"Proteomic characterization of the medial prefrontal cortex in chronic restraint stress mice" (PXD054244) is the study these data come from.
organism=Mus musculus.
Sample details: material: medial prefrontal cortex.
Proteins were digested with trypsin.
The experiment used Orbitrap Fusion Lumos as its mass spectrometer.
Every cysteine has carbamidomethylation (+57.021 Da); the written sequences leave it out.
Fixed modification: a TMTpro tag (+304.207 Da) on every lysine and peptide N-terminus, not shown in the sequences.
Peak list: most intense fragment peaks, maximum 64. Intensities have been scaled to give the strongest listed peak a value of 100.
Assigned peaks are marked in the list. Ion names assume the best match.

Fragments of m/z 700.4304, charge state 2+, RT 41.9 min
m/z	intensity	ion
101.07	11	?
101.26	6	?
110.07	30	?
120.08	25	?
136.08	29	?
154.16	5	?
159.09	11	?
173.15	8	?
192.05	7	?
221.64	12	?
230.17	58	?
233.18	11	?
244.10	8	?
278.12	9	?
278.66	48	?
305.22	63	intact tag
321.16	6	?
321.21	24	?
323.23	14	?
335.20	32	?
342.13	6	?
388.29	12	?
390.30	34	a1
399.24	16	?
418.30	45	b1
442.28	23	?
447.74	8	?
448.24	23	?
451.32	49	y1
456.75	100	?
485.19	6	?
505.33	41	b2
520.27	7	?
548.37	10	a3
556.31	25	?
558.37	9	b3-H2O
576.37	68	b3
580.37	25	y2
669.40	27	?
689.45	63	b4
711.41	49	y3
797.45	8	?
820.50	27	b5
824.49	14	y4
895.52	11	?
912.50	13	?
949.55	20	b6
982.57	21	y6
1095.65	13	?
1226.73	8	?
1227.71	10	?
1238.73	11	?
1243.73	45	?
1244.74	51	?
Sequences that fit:
#1 LSAIMEK - 99%
PTMs: only the fixed ones; Calculated mass: 1398.8402 Da; Error: +4.3 ppm; Explained intensity: 41%; Cleavages seen: 6 of 6; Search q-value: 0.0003; From protein: Adenylate kinase isoenzyme 1 (Ak1, Q9R0Y5); Protein positions: 57-63; Protein's organism: Mus musculus; Observed mass: 1398.846 Da; Order not shown by the fragments: none